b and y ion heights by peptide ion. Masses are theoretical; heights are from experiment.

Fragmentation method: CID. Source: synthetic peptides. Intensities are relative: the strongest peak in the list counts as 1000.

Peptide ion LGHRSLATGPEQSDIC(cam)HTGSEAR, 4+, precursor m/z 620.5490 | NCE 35
* 175.119:5 = y1
* 188.103:3 = y3^2
* 232.640:19 = b4^2
* 245.814:203 = b7^3
* 246.156:203 = y2
* 253.124:20 = y7^3
* 260.130:13 = y5^2
* 276.156:115 = b5^2
* 279.496:6 = b8^3
* 298.503:31 = b9^3
* 306.468:8 = y8^3
* 308.172:33 = b3
* 330.854:20 = b10^3
* 332.698:71 = b6^2
* 344.163:17 = y9^3
* 368.217:190 = b7^2
* 373.868:18 = b11^3
* 375.199:25 = y3
* 379.183:80 = y7^2
* 382.505:41 = y10^3
* 411.516:39 = y11^3
* 416.555:49 = b12^3
* 418.741:156 = b8^2
* 445.565:44 = b13^3
* 447.251:421 = b9^2
* 454.202:52 = y12^3
* 459.198:151 = y8^2
* 462.231:70 = y4
* 464.273:56 = b4
* 495.778:97 = b10^2
* 515.740:452 = y9^2
* 519.252:233 = y5
* 521.602:56 = b15^3
* 529.567:1000 = y14^3
* 548.574:597 = y15^3
* 551.305:204 = b5
* 560.299:254 = b11^2
* 574.946:178 = b16^3
* 582.257:572 = y16^3
* 605.936:286 = y17^3
* 620.300:8 = y6
* 624.328:12 = b12^2
* 643.630:9 = y18^3
* 654.315:191 = b18^3
* 664.389:156 = b6
* 667.844:91 = b13^2
* 672.641:346 = y19^3
* 673.322:162 = b19^3
* 680.799:248 = y12^2
* 724.675:67 = y20^3
* 725.358:201 = b14^2
* 735.426:320 = b7
* 745.320:356 = y13^2
* 745.347:356 = b21^3
* 757.359:413 = y7
* 769.026:93 = b22^3
* 770.361:106 = y21^3
* 789.368:102 = y22^3
* 793.847:866 = y14^2
* 822.358:499 = y15^2
* 836.474:162 = b8
* 861.915:48 = b16^2
* 872.881:309 = y16^2
* 893.495:320 = b9
* 908.400:174 = y17^2
* 917.389:57 = y8
* 930.445:22 = b17^2
* 990.548:23 = b10
* 1008.458:6 = y19^2
* 1009.479:8 = b19^2
* 1030.474:26 = y9
* 1086.509:17 = y20^2
* 1119.591:16 = b11
* 1145.500:7 = y10
* 1360.591:2 = y12
* 1449.708:3 = b14

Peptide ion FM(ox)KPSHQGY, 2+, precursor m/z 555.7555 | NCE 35
* 182.081:61 = y1
* 239.103:25 = y2
* 295.111:459 = b2
* 296.130:59 = y5^2
* 304.149:18 = b5^2
* 344.656:3 = y6^2
* 367.161:123 = y3
* 372.679:21 = b6^2
* 408.704:117 = y7^2
* 423.206:127 = b3
* 436.708:507 = b7^2
* 465.219:378 = b8^2
* 482.221:206 = y8^2
* 504.220:94 = y4
* 520.259:13 = b4
* 591.252:38 = y5
* 607.291:30 = b5
* 688.305:1000 = y6
* 744.350:326 = b6
* 816.400:715 = y7
* 872.408:29 = b7
* 929.430:13 = b8
* 963.435:19 = y8

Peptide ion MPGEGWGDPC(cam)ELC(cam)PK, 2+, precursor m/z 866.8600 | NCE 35
* 244.166:12 = y2
* 286.122:6 = b3
* 404.196:52 = y3
* 415.165:43 = b4
* 452.207:13 = y7^2
* 472.186:27 = b5
* 509.720:10 = y8^2
* 517.280:63 = y4
* 538.231:5 = y9^2
* 631.271:24 = y10^2
* 646.323:28 = y5
* 658.265:95 = b6
* 659.781:31 = y11^2
* 715.287:29 = b7
* 724.303:16 = y12^2
* 752.813:105 = y13^2
* 801.340:419 = y14^2
* 806.354:31 = y6
* 830.314:612 = b8
* 903.406:1000 = y7
* 927.367:7 = b9
* 1018.433:106 = y8
* 1075.455:409 = y9
* 1087.397:17 = b10
* 1216.440:58 = b11
* 1261.534:117 = y10
* 1318.555:161 = y11
* 1329.524:68 = b12
* 1447.598:26 = y12
* 1489.554:132 = b13
* 1504.620:79 = y13
* 1586.607:16 = b14
* 1601.672:9 = y14

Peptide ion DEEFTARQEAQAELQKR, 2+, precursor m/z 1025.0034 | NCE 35
* 303.214:4 = y2
* 374.119:5 = b3
* 431.272:8 = y3
* 472.270:1 = y8^2
* 489.220:2 = b8^2
* 521.188:2 = b4
* 544.357:103 = y4
* 553.741:1 = b9^2
* 589.260:2 = b10^2
* 600.820:2 = y10^2
* 622.235:6 = b5
* 653.289:3 = b11^2
* 673.399:14 = y5
* 678.871:17 = y11^2
* 688.807:6 = b12^2
* 693.273:6 = b6
* 714.389:20 = y12^2
* 744.436:30 = y6
* 753.329:6 = b13^2
* 764.913:17 = y13^2
* 809.871:2 = b14^2
* 838.447:257 = y14^2
* 849.374:39 = b7
* 872.495:29 = y7
* 873.900:13 = b15^2
* 902.969:308 = y15^2
* 937.948:27 = b16^2
* 943.532:156 = y8
* 967.490:1000 = y16^2
* 977.432:31 = b8
* 1072.575:31 = y9
* 1106.475:100 = b9
* 1177.512:20 = b10
* 1200.633:60 = y10
* 1305.571:29 = b11
* 1356.734:3 = y11
* 1376.608:17 = b12
* 1427.771:1 = y12
* 1505.650:83 = b13
* 1528.819:1 = y13
* 1618.734:17 = b14
* 1675.887:1 = y14
* 1746.793:23 = b15
* 1874.888:137 = b16

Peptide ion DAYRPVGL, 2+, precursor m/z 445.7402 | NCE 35
* 132.102:29 = y1
* 187.071:284 = b2
* 189.123:276 = y2
* 271.176:5 = y5^2
* 288.192:8 = y3
* 302.148:4 = b5^2
* 350.135:131 = b3
* 351.682:8 = b6^2
* 352.708:145 = y6^2
* 380.193:76 = b7^2
* 385.245:311 = y4
* 388.227:36 = y7^2
* 506.236:311 = b4
* 541.346:455 = y5
* 603.289:10 = b5
* 702.357:529 = b6
* 704.409:1000 = y6
* 759.378:125 = b7
* 775.446:2 = y7

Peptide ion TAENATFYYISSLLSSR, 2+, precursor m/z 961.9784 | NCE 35
* 302.135:4 = b3
* 349.183:104 = y3
* 416.178:17 = b4
* 462.267:130 = y4
* 487.215:53 = b5
* 575.351:128 = y5
* 588.262:60 = b6
* 662.383:1000 = y6
* 668.351:1 = y11^2
* 718.875:11 = y12^2
* 735.331:127 = b7
* 749.415:620 = y7
* 754.393:1 = y13^2
* 811.415:2 = y14^2
* 862.499:469 = y8
* 875.936:80 = y15^2
* 898.394:161 = b8
* 911.455:3 = y16^2
* 1025.563:649 = y9
* 1061.457:166 = b9
* 1174.542:202 = b10
* 1188.626:761 = y10
* 1261.573:505 = b11
* 1335.694:434 = y11
* 1348.606:58 = b12
* 1436.742:306 = y12
* 1461.690:76 = b13
* 1507.779:40 = y13
* 1574.774:138 = b14
* 1621.822:51 = y14
* 1661.806:32 = b15
* 1748.838:4 = b16
* 1750.865:3 = y15

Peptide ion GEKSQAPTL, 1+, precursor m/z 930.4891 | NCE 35
* 315.166:17 = b3
* 330.202:75 = y3
* 401.239:44 = y4
* 402.198:14 = b4
* 529.298:20 = y5
* 530.257:135 = b5
* 601.294:1000 = b6
* 616.330:29 = y6
* 698.347:50 = b7
* 744.425:156 = y7
* 799.394:104 = b8
* 873.468:5 = y8

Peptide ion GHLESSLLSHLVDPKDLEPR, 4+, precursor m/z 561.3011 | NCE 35
* 175.119:3 = y1
* 195.088:10 = b2
* 201.111:3 = y3^2
* 219.111:4 = b4^2
* 253.145:1 = y6^3
* 257.653:2 = y4^2
* 272.172:62 = y2
* 285.496:1 = y7^3
* 308.172:6 = b3
* 315.166:2 = y5^2
* 354.517:2 = b10^3
* 362.685:1 = b7^2
* 379.214:9 = y6^2
* 401.214:3 = y3
* 419.227:8 = b8^2
* 427.740:1000 = y7^2
* 437.214:9 = b4
* 462.743:3 = b9^2
* 463.577:1 = b13^3
* 469.253:5 = y12^3
* 495.928:5 = b14^3
* 506.947:3 = y13^3
* 514.298:9 = y4
* 524.246:6 = b5
* 531.272:9 = b10^2
* 534.788:9 = y9^2
* 538.626:4 = b15^3
* 544.642:13 = y14^3
* 573.653:7 = y15^3
* 576.969:4 = b16^3
* 587.814:33 = b11^2
* 591.330:2 = y10^2
* 611.278:3 = b6
* 629.325:51 = y5
* 637.349:36 = b12^2
* 645.678:10 = y17^3
* 657.678:48 = b18^3
* 659.859:7 = y11^2
* 683.372:43 = y18^3
* 724.362:5 = b7
* 743.388:3 = b14^2
* 757.420:4 = y6
* 759.917:6 = y13^2
* 807.436:1 = b15^2
* 837.446:10 = b8
* 854.473:3 = y7
* 859.975:1 = y15^2
* 903.491:2 = y16^2
* 921.491:2 = b17^2
* 924.479:3 = b9
* 968.013:1 = y17^2
* 1034.539:1 = b19^2
* 1061.537:1 = b10
* 1273.690:1 = b12

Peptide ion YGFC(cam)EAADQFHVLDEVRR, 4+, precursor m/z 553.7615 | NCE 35
* 166.114:2 = y2^2
* 175.119:46 = y1
* 187.115:16 = y4^3
* 215.648:159 = y3^2
* 221.092:97 = b2
* 225.458:4 = y5^3
* 263.152:10 = y6^3
* 280.169:206 = y4^2
* 296.175:5 = y7^3
* 331.220:5 = y2
* 337.683:17 = y5^2
* 341.861:43 = y8^3
* 368.160:78 = b3
* 390.884:39 = y9^3
* 394.225:50 = y6^2
* 430.288:13 = y3
* 433.570:68 = y10^3
* 443.759:91 = y7^2
* 471.913:136 = y11^3
* 495.592:197 = y12^3
* 512.288:210 = y8^2
* 519.271:446 = y13^3
* 528.191:76 = b4
* 559.331:23 = y4
* 562.285:24 = y14^3
* 585.823:193 = y9^2
* 615.628:1000 = y15^3
* 649.852:204 = y10^2
* 657.234:94 = b5
* 663.764:26 = b11^2
* 664.651:413 = y16^3
* 674.358:9 = y5
* 683.658:295 = y17^3
* 707.365:271 = y11^2
* 713.298:28 = b12^2
* 728.271:59 = b6
* 742.884:339 = y12^2
* 769.840:19 = b13^2
* 778.402:523 = y13^2
* 787.442:13 = y6
* 799.308:18 = b7
* 827.354:87 = b14^2
* 842.924:362 = y14^2
* 886.510:2 = y7
* 891.875:72 = b15^2
* 914.335:60 = b8
* 922.939:170 = y15^2
* 941.409:5 = b16^2
* 996.473:5 = y16^2
* 1023.569:1 = y8
* 1024.984:9 = y17^2
* 1042.393:18 = b9
* 1189.462:5 = b10
* 1298.696:1 = y10
* 1425.589:1 = b12

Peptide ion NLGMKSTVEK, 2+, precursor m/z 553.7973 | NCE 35
* 228.134:200 = b2
* 276.155:98 = y2
* 282.155:2 = y5^2
* 285.156:233 = b3
* 316.165:5 = b6^2
* 346.203:82 = y6^2
* 366.689:14 = b7^2
* 375.224:25 = y3
* 411.723:9 = y7^2
* 416.196:66 = b4
* 416.223:66 = b8^2
* 440.234:500 = y8^2
* 476.271:70 = y4
* 480.745:23 = b9^2
* 496.776:518 = y9^2
* 544.291:948 = b5
* 563.304:230 = y5
* 631.323:20 = b6
* 691.398:299 = y6
* 732.371:34 = b7
* 822.439:143 = y7
* 831.439:262 = b8
* 879.460:1000 = y8
* 960.482:207 = b9
* 992.544:13 = y9

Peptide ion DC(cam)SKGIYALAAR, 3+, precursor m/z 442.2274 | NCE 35
* 123.582:1 = y2^2
* 159.100:695 = y3^2
* 175.119:127 = y1
* 215.642:118 = y4^2
* 246.100:157 = b4^2
* 246.156:157 = y2
* 251.161:113 = y5^2
* 274.610:4 = b5^2
* 276.065:98 = b2
* 317.193:1000 = y3
* 331.152:38 = b6^2
* 332.692:223 = y6^2
* 389.235:25 = y7^2
* 412.684:211 = b7^2
* 417.745:147 = y8^2
* 430.277:696 = y4
* 448.203:214 = b8^2
* 481.793:51 = y9^2
* 491.192:114 = b4
* 501.314:413 = y5
* 504.745:360 = b9^2
* 525.309:482 = y10^2
* 540.263:160 = b10^2
* 548.213:36 = b5
* 575.782:43 = b11^2
* 605.324:64 = y11^2
* 661.297:216 = b6
* 664.378:119 = y6
* 777.462:1 = y7
* 824.361:103 = b7
* 834.483:9 = y8
* 895.398:235 = b8
* 1008.482:2 = b9